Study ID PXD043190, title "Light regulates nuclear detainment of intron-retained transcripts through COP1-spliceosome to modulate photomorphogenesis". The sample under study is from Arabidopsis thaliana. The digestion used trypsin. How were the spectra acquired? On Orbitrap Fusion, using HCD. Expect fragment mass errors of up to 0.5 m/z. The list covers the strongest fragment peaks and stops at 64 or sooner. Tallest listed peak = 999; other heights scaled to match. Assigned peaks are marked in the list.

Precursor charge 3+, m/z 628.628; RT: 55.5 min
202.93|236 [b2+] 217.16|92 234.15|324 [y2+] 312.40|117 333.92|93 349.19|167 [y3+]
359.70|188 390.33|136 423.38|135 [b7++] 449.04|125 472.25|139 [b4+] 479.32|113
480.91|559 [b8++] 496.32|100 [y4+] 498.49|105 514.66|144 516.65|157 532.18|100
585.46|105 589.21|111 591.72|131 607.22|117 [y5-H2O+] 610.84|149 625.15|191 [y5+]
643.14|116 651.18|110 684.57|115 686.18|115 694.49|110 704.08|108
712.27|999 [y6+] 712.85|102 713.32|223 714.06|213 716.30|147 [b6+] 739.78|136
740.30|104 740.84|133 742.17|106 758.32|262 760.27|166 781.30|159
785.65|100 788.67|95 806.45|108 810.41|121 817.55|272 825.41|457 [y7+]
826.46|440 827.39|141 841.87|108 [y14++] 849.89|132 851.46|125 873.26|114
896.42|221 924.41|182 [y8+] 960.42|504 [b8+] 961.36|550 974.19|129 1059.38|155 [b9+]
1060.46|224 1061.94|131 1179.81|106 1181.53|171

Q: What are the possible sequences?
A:
- SDLRPM[Oxidation]EDVLSEFDSK, probability 99%

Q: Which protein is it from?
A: CCR4-NOT transcription complex subunit 11 (AN1_LOCUS22628, A0A654G253), residues 23 to 38 (not unique: other genes encoding it, 5).

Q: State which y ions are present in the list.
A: y2, y3, y4, y5, y6, y7, y8 and y14.

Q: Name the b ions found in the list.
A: b2, b4, b6, b7, b8 and b9.

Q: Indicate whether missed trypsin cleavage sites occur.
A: No missed cleavages.